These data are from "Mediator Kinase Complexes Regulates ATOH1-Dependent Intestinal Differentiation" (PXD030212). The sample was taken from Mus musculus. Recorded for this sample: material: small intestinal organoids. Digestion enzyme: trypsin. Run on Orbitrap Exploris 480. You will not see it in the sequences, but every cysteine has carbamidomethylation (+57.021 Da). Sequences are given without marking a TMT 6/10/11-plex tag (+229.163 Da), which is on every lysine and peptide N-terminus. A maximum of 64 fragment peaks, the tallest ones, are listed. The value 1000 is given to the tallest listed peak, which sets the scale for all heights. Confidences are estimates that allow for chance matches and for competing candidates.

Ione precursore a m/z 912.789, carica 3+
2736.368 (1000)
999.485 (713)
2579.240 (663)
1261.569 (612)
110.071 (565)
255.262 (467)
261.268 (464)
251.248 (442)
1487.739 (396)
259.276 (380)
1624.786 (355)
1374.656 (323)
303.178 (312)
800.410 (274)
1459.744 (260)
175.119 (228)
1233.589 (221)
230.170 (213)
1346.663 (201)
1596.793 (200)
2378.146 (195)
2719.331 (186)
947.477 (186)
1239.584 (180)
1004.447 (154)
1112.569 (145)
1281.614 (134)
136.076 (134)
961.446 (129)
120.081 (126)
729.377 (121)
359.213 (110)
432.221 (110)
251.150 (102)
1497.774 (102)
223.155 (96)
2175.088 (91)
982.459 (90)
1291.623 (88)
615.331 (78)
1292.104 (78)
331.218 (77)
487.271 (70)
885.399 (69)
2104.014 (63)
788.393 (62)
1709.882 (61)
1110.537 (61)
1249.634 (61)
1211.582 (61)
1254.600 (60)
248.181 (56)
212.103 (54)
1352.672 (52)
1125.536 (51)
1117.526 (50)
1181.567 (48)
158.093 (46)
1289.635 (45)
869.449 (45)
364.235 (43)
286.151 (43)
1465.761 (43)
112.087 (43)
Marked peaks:
m/z 110.07: immonium H
m/z 112.09: immonium R-NH3
m/z 120.08: immonium F
m/z 136.08: immonium Y
m/z 158.09: y1-NH3
m/z 175.12: y1
m/z 212.10: int(PN)
m/z 223.16: int(LH-CO)
m/z 230.17: intact tag
m/z 251.15: int(LH)
m/z 286.15: y2-NH3
m/z 303.18: y2
m/z 331.22: a1
m/z 359.21: b1
m/z 364.24: int(ILH)
m/z 432.22: y3
m/z 487.27: b2
m/z 615.33: b3
m/z 729.38: b4
m/z 788.39: y6
m/z 800.41: b5
m/z 869.45: b12(2+)
m/z 885.40: y7-NH3
m/z 947.48: b6
m/z 982.46: y8-NH3
m/z 999.49: y8
m/z 1110.54: b7
m/z 1112.57: y9
m/z 1125.54: y18(2+)
m/z 1249.63: y10
m/z 1261.57: b8
m/z 1281.61: b19(2+)
m/z 1346.66: a9
m/z 1374.66: b9
m/z 1459.74: a10
m/z 1487.74: b10
m/z 1596.79: a11
m/z 1624.79: b11
m/z 2104.01: y17-H2O
m/z 2378.15: y19
m/z 2736.37: precursor
Proposed peptide: EQQNAFYEILHLPNLNEEQR with a sodium ion in place of a proton (+21.982 Da) (unlocalised) - fairly confident, 90%
Protein match: Immunoglobulin G-binding protein A (spa, P38507)
Protein's organism: Staphylococcus aureus